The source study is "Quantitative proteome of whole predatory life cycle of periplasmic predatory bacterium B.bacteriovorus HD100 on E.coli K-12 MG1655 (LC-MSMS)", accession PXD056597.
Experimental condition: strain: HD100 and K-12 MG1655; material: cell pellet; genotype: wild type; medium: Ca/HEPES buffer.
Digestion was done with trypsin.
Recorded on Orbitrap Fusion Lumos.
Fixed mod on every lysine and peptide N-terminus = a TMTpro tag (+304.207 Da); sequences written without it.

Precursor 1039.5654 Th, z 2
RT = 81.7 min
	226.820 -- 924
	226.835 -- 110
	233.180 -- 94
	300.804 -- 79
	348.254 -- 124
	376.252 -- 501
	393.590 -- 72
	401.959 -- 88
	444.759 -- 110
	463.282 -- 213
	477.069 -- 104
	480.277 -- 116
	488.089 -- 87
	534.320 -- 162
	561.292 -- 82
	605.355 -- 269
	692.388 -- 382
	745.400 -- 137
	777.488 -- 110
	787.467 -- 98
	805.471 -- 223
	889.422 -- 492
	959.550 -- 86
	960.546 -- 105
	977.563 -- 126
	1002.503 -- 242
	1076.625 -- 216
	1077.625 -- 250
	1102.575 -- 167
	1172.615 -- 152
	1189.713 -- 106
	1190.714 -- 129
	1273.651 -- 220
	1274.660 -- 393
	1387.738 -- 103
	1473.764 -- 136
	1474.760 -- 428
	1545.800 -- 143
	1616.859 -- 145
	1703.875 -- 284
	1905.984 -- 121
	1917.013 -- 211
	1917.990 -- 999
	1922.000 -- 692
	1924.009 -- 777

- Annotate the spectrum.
  348.254  a1
376.252  b1
463.282  b2
534.320  b3
605.355  b4
692.388  b5
787.467  b6-H2O
805.471  b6
889.422  y7
959.550  b8-H2O
977.563  b8
1002.503  y8
1076.625  b9
1077.625  b9 M+1
1172.615  y10
1189.713  b10
1190.714  b10 M+1
1273.651  y11
1473.764  y13

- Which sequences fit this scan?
  ASAASITAVIPYYGYAR [0.99]

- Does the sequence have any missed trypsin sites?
  No missed cleavages.